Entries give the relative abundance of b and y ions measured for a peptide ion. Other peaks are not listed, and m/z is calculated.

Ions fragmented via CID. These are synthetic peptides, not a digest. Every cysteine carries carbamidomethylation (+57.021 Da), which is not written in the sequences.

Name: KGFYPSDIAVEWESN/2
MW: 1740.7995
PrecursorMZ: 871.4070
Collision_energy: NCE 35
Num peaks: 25
333.192 20 b3
349.135 60 y3
398.187 10 b7(2+)
496.255 210 b4
535.215 170 y4
593.308 10 b5
604.303 40 b11(2+)
664.257 260 y5
680.340 40 b6
697.343 240 b12(2+)
761.864 460 b13(2+)
763.326 120 y6
795.367 120 b7
805.380 450 b14(2+)
834.363 150 y7
908.451 310 b8
947.447 30 y8
979.488 220 b9
1062.474 20 y9
1078.557 999 b10
1207.599 669 b11
1246.559 150 y11
1393.679 260 b12
1409.622 20 y12
1522.721 80 b13

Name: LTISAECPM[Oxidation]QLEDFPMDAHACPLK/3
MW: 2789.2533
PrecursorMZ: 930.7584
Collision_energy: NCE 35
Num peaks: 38
357.250 40 y3
398.710 10 y7(2+)
415.255 20 b4
456.224 10 y8(2+)
486.292 30 b5
517.280 30 y4
570.270 90 y10(2+)
588.317 30 y5
615.335 50 b6
643.805 50 y11(2+)
701.318 20 y12(2+)
725.376 60 y6
765.839 50 y13(2+)
775.365 70 b7
796.413 70 y7
822.381 90 y14(2+)
872.418 20 b8
886.411 50 y15(2+)
911.440 40 y8
959.928 20 y16(2+)
1008.455 999 y17(2+)
1019.454 10 b9
1042.481 10 y9
1088.470 909 y18(2+)
1137.497 20 b20(2+)
1139.534 100 y10
1147.512 20 b10
1152.991 689 y19(2+)
1188.510 450 y20(2+)
1217.513 30 b21(2+)
1232.026 709 y21(2+)
1260.596 30 b11
1286.602 50 y11
1288.568 220 y22(2+)
1339.092 10 y23(2+)
1401.629 10 y12
1504.666 20 b13
1530.672 10 y13

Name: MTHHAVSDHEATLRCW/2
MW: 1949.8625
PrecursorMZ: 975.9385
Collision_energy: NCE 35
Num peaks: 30
370.154 60 b3
507.213 70 b4
521.229 100 y3
578.250 200 b5
608.762 10 b11(2+)
634.313 40 y4
659.286 70 b12(2+)
677.319 200 b6
722.836 20 y12(2+)
735.361 140 y5
764.351 30 b7
791.365 360 y13(2+)
793.878 180 b14(2+)
806.398 250 y6
859.894 619 y14(2+)
873.894 100 b15(2+)
879.378 509 b8
910.418 90 y15(2+)
935.440 110 y7
1016.437 50 b9
1072.499 999 y8
1145.479 150 b10
1187.526 100 y9
1216.516 60 b11
1274.558 480 y10
1317.564 30 b12
1373.627 310 y11
1430.648 40 b13
1444.664 330 y12
1581.723 180 y13

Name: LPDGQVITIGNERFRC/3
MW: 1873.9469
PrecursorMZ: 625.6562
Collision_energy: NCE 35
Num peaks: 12
469.717 43 y7(2+)
511.251 21 b5
526.259 21 y8(2+)
576.783 128 y9(2+)
610.320 43 b6
633.325 170 y10(2+)
682.859 213 y11(2+)
746.888 85 y12(2+)
775.399 489 y13(2+)
824.451 43 b8
832.912 999 y14(2+)
881.405 468 y6

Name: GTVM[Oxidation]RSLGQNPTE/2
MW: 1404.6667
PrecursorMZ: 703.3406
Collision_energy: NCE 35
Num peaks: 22
249.108 34 y2
346.161 586 y3
409.713 34 b8(2+)
460.204 517 y4
501.254 52 y9(2+)
530.764 52 b10(2+)
561.281 190 b5
574.772 155 y10(2+)
579.290 190 b11(2+)
588.262 155 y5
624.306 86 y11(2+)
629.814 517 b12(2+)
645.284 448 y6
648.313 190 b6
758.368 121 y7
761.397 551 b7
818.419 103 b8
845.400 103 y8
946.477 723 b9
1001.501 17 y9
1060.520 999 b10
1148.536 34 y10

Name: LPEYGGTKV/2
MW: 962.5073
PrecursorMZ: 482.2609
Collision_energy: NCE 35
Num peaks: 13
211.144 50 b2
246.181 10 y2
340.187 40 b3
404.250 20 y4
423.721 40 b8(2+)
425.719 999 y8(2+)
461.272 70 y5
503.250 20 b4
624.335 100 y6
718.341 50 b7
753.378 140 y7
846.436 60 b8
850.430 130 y8

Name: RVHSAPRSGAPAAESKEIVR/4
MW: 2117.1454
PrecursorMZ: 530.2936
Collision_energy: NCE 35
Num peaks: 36
175.119 60 y1
274.187 45 y2
322.708 60 y5(2+)
340.521 15 b10(3+)
366.224 641 y6(2+)
372.872 15 b11(3+)
387.271 239 y3
396.551 45 b12(3+)
402.733 30 b7(2+)
420.230 15 b13(3+)
430.745 30 y7(2+)
463.244 15 b14(3+)
466.264 60 y8(2+)
492.255 30 b15(3+)
501.783 60 y9(2+)
510.278 194 b10(2+)
516.314 656 y4
550.309 30 y10(2+)
551.305 60 b5
585.828 45 y11(2+)
594.323 477 b12(2+)
615.662 283 b18(3+)
621.666 104 y18(3+)
629.842 492 b13(2+)
644.409 194 y5
648.685 104 b19(3+)
654.689 89 y19(3+)
657.854 60 y13(2+)
694.363 999 b14(2+)
731.441 239 y6
737.879 358 b15(2+)
801.927 75 b16(2+)
860.484 75 y7
863.466 30 y17(2+)
931.521 30 y8
1002.558 15 y9

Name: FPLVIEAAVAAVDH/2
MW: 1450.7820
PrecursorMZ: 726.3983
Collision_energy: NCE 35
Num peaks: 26
245.128 50 b2
271.104 90 y2
358.213 130 b3
370.172 60 y3
441.209 180 y4
457.281 270 b4
498.261 10 y10(2+)
512.246 250 y5
570.365 220 b5
604.338 10 y12(2+)
611.315 240 y6
652.864 190 y13(2+)
682.352 310 y7
699.408 210 b6
753.389 320 y8
770.445 120 b7
841.482 150 b8
882.432 539 y9
940.550 150 b9
995.516 999 y10
1011.587 130 b10
1082.625 100 b11
1094.584 260 y11
1181.693 60 b12
1207.668 160 y12
1296.720 70 b13

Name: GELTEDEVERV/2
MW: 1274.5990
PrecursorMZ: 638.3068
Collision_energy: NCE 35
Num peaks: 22
187.071 20 b2
274.187 80 y2
300.155 50 b3
373.688 20 y6(2+)
401.203 80 b4
403.230 110 y3
438.209 20 y7(2+)
488.733 50 y8(2+)
502.298 110 y4
530.246 130 b5
545.275 320 y9(2+)
579.767 999 b10(2+)
609.796 200 y10(2+)
631.341 50 y5
746.368 160 y6
774.315 60 b7
873.384 100 b8
875.411 220 y7
976.458 240 y8
1002.426 110 b9
1089.542 40 y9
1158.527 20 b10

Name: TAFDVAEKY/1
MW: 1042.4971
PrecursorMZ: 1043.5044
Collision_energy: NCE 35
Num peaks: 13
310.176 70 y2
320.160 20 b3
435.187 280 b4
439.219 130 y3
510.256 400 y4
534.256 370 b5
605.293 440 b6
609.324 400 y5
724.351 170 y6
734.336 999 b7
862.430 390 b8
871.420 230 y7
942.457 30 y8

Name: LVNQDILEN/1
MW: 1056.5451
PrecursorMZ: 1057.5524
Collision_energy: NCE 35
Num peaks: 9
375.187 10 y3
455.261 60 b4
570.288 70 b5
603.298 20 y5
683.372 450 b6
731.357 30 y6
796.456 470 b7
845.400 130 y7
925.499 999 b8

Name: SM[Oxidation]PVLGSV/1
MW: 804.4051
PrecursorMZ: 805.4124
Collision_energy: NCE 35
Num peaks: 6
375.224 20 y4
431.196 210 b4
544.280 360 b5
571.345 999 y6
601.301 190 b6
688.333 519 b7

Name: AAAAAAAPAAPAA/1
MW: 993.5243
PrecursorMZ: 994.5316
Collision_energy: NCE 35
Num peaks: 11
356.193 20 b5
427.230 70 b6
497.272 290 y6
498.267 160 b7
568.309 60 y7
595.320 140 b8
639.346 10 y8
666.357 380 b9
737.394 999 b10
834.447 20 b11
905.484 70 b12

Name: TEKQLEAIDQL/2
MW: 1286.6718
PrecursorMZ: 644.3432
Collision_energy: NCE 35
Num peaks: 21
231.098 30 b2
260.160 50 y2
359.193 30 b3
375.187 350 y3
457.253 40 b8(2+)
487.251 50 b4
488.271 100 y4
514.767 80 b9(2+)
529.298 10 y9(2+)
559.309 240 y5
578.796 410 b10(2+)
600.335 150 b5
688.351 110 y6
729.378 300 b6
800.415 170 b7
801.435 80 y7
913.499 999 b8
929.494 40 y8
1028.526 150 b9
1057.589 70 y9
1156.584 10 b10